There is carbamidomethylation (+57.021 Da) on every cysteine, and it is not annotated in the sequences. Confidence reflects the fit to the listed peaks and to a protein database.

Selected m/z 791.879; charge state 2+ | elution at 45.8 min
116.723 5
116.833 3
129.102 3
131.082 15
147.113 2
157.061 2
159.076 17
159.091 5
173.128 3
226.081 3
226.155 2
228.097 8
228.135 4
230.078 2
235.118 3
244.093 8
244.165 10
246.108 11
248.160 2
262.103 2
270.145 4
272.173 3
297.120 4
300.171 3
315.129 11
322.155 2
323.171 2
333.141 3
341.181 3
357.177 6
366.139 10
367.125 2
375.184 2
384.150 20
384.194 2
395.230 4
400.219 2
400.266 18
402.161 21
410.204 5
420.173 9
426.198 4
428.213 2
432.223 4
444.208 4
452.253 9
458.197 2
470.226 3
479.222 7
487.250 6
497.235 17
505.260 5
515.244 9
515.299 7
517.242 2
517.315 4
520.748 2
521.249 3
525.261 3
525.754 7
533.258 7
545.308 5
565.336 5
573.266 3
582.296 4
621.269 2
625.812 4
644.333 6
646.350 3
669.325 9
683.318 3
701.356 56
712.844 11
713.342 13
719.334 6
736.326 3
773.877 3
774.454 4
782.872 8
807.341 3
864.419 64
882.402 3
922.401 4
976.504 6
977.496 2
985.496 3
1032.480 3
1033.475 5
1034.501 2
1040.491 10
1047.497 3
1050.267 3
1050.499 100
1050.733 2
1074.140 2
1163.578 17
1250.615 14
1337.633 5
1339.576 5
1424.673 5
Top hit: SASSSIWYGEDRPK
Confidence in the match: 99%
Modifications: none | Calculated mass: 1581.7423 Da | Bond coverage: 12 of 13 | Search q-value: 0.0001 | Observed mass: 1581.743 Da
Labelled peaks:
147.113	y1
244.165	y2
400.266	y3
515.299	y4
644.333	y5
701.356	y6
864.419	y7
1050.499	y8
525.754	y8++
1163.578	y9
582.296	y9++
1250.615	y10
625.812	y10++
669.325	y11++
1424.673	y12
712.844	y12++
159.076	b2
246.108	b3
333.141	b4
420.173	b5
533.258	b6
719.334	b7
882.402	b8
129.102	y1-H2O
226.155	y2-H2O
1032.480	y8-H2O
1033.475	y8-NH3
517.242	y8-NH3++
228.097	b3-H2O
315.129	b4-H2O
402.161	b5-H2O
515.244	b6-H2O
131.082	a2
505.260	a6
782.872	parent-H2O++
244.093	int(SSS-H2O)
262.103	int(SSS)
272.173	int(IW-CO)
300.171	int(IW)
375.184	int(SSSI)
458.197	int(GEDR)
159.091	imm. W
713.342	y12++ M+1

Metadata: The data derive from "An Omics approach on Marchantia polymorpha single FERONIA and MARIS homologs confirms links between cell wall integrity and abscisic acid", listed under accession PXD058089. The sample was sourced from Marchantia polymorpha. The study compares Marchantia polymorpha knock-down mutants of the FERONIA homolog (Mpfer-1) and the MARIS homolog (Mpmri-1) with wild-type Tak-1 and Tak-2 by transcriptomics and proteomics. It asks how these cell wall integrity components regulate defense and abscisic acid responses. The protease used was trypsin. Spectra were recorded on Q Exactive Plus using HCD fragmentation.